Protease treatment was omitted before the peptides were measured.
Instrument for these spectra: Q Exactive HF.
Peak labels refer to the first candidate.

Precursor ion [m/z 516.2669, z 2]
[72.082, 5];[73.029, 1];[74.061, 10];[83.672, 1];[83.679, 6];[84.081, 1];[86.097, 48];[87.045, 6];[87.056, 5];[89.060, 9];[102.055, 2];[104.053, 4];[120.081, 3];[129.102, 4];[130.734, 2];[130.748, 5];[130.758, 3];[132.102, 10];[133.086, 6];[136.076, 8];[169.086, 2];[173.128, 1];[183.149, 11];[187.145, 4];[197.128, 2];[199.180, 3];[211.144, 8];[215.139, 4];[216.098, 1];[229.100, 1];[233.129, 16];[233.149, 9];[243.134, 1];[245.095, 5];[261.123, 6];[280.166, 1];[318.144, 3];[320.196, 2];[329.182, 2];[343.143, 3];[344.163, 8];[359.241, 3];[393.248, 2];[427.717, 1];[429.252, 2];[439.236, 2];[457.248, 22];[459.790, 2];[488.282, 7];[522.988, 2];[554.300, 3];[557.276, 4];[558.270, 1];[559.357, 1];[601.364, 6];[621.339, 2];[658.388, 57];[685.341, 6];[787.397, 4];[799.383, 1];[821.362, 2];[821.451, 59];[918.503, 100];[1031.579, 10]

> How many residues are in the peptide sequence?
The peptide is 9 residues long.

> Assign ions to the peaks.
72.082 immonium V | 74.061 immonium T | 86.097 immonium L/I | 87.056 immonium N | 104.053 immonium M | 132.102 y1 | 215.139 y2-H2O | 233.149 y2 | 245.095 b2 | 280.166 b3-CH4SO | 329.182 y3-H2O | 343.143 int(PMN) | 344.163 b3 | 393.248 b4-CH4SO | 429.252 a4 | 439.236 b4-H2O | 457.248 b4 | 554.300 b5 | 557.276 y5-H2O | 621.339 b6-CH4SO | 685.341 b6 | 799.383 b7

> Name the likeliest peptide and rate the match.
M(+15.99)PVIPMNTI
Confidence: 99%
Also possible: -
Further peaks fit a co-eluting peptide: LPYGLERAI, 2+, precursor 516.30. Ions: 211.144 b2 | 359.241 y3 | 488.282 y4 | 601.364 y5 | 658.388 y6 | 821.451 y7 | 918.503 y8